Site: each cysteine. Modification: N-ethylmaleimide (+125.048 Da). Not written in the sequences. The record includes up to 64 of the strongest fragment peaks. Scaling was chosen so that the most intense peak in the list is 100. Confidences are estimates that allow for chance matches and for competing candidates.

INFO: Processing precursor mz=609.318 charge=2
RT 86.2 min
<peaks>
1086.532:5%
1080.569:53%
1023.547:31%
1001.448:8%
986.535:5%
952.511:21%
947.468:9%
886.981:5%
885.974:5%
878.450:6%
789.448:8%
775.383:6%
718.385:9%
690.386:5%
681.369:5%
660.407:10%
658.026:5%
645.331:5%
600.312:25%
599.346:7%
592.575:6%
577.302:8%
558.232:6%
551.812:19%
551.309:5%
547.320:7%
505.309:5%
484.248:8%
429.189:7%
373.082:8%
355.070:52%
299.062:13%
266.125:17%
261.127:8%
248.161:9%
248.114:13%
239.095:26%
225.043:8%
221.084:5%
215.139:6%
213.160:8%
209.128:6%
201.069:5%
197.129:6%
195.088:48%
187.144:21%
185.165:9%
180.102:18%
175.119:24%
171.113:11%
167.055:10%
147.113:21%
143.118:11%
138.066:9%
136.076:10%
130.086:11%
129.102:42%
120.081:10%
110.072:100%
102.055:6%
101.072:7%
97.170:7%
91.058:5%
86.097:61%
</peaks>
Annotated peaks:
y1 175.119
y5 547.320
y6 660.407
y7 789.448
y8 952.511
y9 1023.547
y10 1080.569
b2 195.088
b3 266.125
b4 429.189
b5 558.232
b3-18 248.114
precursor-18^2 600.312
int LT-28 187.144
int LT-18 197.129
int LT 215.139
imm(L/I) 86.097
imm(E) 102.055
imm(H) 110.072
imm(Y) 136.076
Hits: {"HGAYELTISAR": "high, 99%"}
Modified residues: none
Chemical formula: C53H84N16O17
Theoretical neutral mass: 1216.6200 Da
From protein: Cadherin-87A (Cad87A, Q9VGG5)
Location: 1280-1290
Organism: Drosophila melanogaster

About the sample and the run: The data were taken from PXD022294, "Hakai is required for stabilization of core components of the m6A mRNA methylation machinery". Sample organism: Drosophila melanogaster. Conditions of this sample: strain: S2R+; material: cells; genotype: control knockdown (lacZ dsRNA). Protease: trypsin. Instrument: Q Exactive Plus, HCD.